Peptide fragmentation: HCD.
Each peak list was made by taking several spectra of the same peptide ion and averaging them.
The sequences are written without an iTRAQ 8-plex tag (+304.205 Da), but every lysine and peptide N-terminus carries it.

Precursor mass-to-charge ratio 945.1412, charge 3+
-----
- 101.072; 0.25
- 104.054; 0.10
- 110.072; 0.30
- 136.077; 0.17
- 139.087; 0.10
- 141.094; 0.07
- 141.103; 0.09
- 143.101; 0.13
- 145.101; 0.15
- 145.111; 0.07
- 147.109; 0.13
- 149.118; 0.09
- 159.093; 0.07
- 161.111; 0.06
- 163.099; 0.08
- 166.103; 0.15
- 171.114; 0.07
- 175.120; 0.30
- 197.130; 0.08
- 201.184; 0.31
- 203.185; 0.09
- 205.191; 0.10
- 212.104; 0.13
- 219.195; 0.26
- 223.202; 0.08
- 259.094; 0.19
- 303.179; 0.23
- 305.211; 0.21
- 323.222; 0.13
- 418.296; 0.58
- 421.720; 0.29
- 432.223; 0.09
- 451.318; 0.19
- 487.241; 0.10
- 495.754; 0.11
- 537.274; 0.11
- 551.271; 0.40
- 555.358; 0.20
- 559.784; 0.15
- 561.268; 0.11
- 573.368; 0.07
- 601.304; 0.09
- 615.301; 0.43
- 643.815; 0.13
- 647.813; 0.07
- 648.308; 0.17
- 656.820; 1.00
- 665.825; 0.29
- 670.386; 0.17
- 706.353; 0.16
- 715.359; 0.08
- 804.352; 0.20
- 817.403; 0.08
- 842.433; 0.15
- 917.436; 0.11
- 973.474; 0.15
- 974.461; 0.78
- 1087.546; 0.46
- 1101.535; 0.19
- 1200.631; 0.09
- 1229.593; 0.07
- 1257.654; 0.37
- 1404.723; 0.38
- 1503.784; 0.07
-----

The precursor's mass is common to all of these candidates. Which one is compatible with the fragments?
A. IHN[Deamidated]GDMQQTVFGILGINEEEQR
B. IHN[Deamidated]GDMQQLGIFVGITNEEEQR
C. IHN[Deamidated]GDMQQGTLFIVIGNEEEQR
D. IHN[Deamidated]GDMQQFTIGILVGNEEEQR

Best fit: A

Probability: 99%
Peak annotations:
- imm. Q, 101.072
- imm. M, 104.054
- imm. H, 110.072
- internal GI, 171.114
- y1, 175.120
- internal EE, 259.094
- y2, 303.179
- whole tag, 305.211
- b1, 418.296
- b5^2, 421.720
- y3, 432.223
- b6^2, 487.241
- b7^2, 551.271
- b2, 555.358
- y4, 561.268
- b8^2, 615.301
- b9-H2O^2, 656.820
- b9^2, 665.825
- b3, 670.386
- b10-H2O^2, 706.353
- b10^2, 715.359
- y6, 804.352
- b12^2, 817.403
- b5, 842.433
- y7, 917.436
- b6, 973.474
- y8, 974.461
- y9, 1087.546
- b7, 1101.535
- y10, 1200.631
- b8, 1229.593
- y11, 1257.654
- y12, 1404.723
- y13, 1503.784